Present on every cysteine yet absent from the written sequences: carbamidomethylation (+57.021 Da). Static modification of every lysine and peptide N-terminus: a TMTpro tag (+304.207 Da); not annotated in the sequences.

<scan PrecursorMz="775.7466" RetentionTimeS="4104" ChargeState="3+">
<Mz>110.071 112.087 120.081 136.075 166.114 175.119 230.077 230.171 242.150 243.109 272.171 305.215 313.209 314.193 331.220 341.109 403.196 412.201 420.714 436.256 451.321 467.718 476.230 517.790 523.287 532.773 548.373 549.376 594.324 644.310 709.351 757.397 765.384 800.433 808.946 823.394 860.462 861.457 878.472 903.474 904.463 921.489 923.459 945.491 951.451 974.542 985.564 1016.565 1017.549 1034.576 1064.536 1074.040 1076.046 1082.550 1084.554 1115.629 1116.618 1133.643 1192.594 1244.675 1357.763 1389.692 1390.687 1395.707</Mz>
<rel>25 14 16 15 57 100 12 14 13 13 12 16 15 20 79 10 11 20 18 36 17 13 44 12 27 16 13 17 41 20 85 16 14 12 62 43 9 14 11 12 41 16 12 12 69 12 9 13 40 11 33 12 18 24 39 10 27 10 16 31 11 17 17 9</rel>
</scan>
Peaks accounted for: 112.087 -> imm R-NH3, 120.081 -> imm F, 166.114 -> y2(2+), 175.119 -> y1, 230.077 -> int DN, 242.150 -> int QL, 243.109 -> int NQ, 305.215 -> tag ion, 313.209 -> y2-H2O, 314.193 -> y2-NH3, 331.220 -> y2, 436.256 -> b1, 517.790 -> y8(2+), 523.287 -> b2, 594.324 -> b3, 644.310 -> y5-NH3, 709.351 -> b4, 757.397 -> y6-NH3, 800.433 -> y13-NH3(2+), 808.946 -> y13(2+), 823.394 -> b5, 903.474 -> y7-H2O, 904.463 -> y7-NH3, 921.489 -> y7, 923.459 -> a6, 945.491 -> y16(2+), 951.451 -> b6, 1016.565 -> y8-H2O, 1017.549 -> y8-NH3, 1034.576 -> y8, 1064.536 -> b7, 1115.629 -> y9-H2O, 1116.618 -> y9-NH3, 1133.643 -> y9, 1192.594 -> b8, 1244.675 -> y10-NH3, 1357.763 -> y11-NH3
Candidate sequences:
* MSADNQLQVIFITNDRR - 99%
Elemental formula: C93[13C]7H166N28[15N]2O31S
Precursor error: -2.2 ppm
Backbone bonds with an ion: 12 of 16
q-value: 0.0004
From protein: Exosome complex exonuclease RRP44 (DIS3, Q9Y2L1)
Location: 163-179
Organism: Homo sapiens
Residues whose order the peaks leave open: F11-D15

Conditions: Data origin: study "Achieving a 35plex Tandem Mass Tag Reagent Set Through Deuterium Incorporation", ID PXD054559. Derived from Homo sapiens. Sample details: material: cells. Proteins were cut into peptides with trypsin. Fragmentation: HCD.